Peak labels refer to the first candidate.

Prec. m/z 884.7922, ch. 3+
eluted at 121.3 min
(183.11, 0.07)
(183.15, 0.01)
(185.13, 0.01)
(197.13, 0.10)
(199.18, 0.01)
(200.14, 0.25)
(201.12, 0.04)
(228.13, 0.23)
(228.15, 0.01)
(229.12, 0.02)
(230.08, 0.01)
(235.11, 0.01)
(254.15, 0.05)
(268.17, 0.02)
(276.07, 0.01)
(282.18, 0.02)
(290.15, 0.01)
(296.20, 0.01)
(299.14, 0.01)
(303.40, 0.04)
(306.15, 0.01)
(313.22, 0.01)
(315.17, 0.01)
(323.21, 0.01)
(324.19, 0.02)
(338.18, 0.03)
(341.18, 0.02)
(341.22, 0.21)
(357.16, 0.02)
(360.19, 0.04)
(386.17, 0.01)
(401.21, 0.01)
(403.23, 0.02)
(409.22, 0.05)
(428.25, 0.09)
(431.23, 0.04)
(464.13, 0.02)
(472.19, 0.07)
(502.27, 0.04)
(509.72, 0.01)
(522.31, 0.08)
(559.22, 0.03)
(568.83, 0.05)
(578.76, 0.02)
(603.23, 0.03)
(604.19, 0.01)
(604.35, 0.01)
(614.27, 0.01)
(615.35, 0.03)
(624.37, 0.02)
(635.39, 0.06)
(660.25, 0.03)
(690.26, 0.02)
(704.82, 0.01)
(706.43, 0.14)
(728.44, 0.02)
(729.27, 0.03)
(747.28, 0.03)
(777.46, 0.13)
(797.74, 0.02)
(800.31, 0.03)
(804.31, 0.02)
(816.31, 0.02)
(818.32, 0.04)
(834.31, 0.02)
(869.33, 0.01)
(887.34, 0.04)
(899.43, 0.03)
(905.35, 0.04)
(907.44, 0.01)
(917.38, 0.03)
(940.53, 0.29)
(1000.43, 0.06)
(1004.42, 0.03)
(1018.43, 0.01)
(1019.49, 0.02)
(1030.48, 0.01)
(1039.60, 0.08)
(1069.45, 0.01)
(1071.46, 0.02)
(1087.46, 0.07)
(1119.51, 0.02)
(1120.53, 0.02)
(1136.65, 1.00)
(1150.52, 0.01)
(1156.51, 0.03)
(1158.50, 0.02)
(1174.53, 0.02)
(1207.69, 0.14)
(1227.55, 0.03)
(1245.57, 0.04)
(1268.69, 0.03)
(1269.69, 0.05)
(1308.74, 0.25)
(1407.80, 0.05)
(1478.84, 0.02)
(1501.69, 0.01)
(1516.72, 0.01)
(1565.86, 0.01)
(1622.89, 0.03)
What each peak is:
- 338.18: y2 +YR
- 409.22: y3 +A
- 522.31: y4 +L
- 635.39: y5 +I
- 706.43: y6 +A
- 777.46: y7 +A
- 940.53: y8 +Y
- 1039.60: y9 +V
- 1136.65: y10 +P
- 568.83: y10 2+
- 1207.69: y11 +A
- 604.35: y11 2+
- 1308.74: y12 +T
- 1407.80: y13 +V
- 1478.84: y14 +A
- 1565.86: y15 +S
- 1622.89: y16 +G
- 228.13: b2 +NL
- 341.22: b3 +I
- 428.25: b4 +S
- 624.37: b6 +PV
- 899.43: b8 +C(cam)D
- 1030.48: b9 +M
- 1174.53: b11 +GS
- 1245.57: b12 +A
- 1516.72: b15 +VTA
- 323.21: b3-H2O
- 324.19: b3-NH3
- 1156.51: b11-H2O
- 1227.55: b12-H2O
- 200.14: a2
- 313.22: a3
- 183.11: int. IS-H2O
- 185.13: int. AI
- 197.13: int. PV
- 201.12: int. IS
- 235.11: int. YA
- 268.17: int. APV
- 276.07: int. C(cam)D
- 306.15: int. YAA
- 315.17: int. GSAV
- 357.16: int. PVC(cam)
- 360.19: int. PVY
- 431.23: int. APVY
- 464.13: int. C(cam)DMG
- 472.19: int. PVC(cam)D
- 502.27: int. PVYAA
- 603.23: int. PVC(cam)DM
- 615.35: int. PVYAAI
- 660.25: int. PVC(cam)DMG
Suggested sequence: NLISPVC(cam)DMGSAVTAPVYAAILAYR 99%
Modified residues: carbamidomethylation on C7
Chemical formula: C118H190N30O35S2
Calculated monoisotopic mass: 2651.3451 Da
Mass error: +3.6 ppm
Backbone bonds with an ion: 20 of 24
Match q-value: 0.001
Source protein: 5,10-methenyltetrahydromethanopterin hydrogenase (hmd, Q6M0Z1)
Protein positions: 244-268
Precursor neutral mass: 2651.355 Da
Cleavage: one end was not made by the enzyme

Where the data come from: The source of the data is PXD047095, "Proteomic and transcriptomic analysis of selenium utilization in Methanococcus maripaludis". The sample comes from Methanococcus maripaludis. The sample: strain: JJ (DSM 2067); genome: CP026606; material: cells; medium: McSe medium. The proteins underwent trypsin digestion. Mass spectrometer Q Exactive, fragmentation HCD.